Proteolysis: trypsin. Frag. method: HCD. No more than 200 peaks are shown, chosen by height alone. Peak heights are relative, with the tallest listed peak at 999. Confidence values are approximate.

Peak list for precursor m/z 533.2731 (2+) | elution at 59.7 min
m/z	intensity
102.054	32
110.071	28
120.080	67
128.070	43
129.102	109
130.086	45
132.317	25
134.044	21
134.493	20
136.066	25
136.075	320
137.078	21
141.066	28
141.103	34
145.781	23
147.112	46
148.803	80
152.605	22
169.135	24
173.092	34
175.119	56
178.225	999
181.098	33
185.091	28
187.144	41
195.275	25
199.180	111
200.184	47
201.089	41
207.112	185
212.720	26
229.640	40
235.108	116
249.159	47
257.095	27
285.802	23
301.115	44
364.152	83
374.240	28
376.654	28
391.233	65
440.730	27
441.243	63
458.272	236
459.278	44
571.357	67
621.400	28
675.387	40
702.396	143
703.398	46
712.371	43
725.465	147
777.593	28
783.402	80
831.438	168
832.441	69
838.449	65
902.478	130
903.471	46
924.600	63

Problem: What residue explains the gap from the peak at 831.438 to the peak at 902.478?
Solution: Peak-to-peak difference 71.040; matches alanine (A), residue mass 71.037.

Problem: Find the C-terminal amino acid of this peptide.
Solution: Arginine [R].

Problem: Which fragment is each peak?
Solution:
102.054: Imm-E
136.075: Imm-Y
137.078: Imm-Y iso1
175.119: y1
207.112: a2
229.640: y4++
235.108: b2
364.152: b3
441.243: y4-NH3
458.272: y4
459.278: y4 iso1
571.357: y5
702.396: y6
703.398: y6 iso1
831.438: y7
832.441: y7 iso1
902.478: y8

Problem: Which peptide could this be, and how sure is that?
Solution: YAEMIPSVR
Certainty: confident

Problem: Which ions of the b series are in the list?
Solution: b2 and b3.

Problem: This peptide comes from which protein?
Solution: Actin-related protein 4 (ARP4, Q84M92), residues 327 to 335.

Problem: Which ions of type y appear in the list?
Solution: y1, y4, y5, y6, y7 and y8.

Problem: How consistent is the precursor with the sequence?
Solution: Using the theoretical m/z of 533.2735, one obtains an error of -0.8 ppm.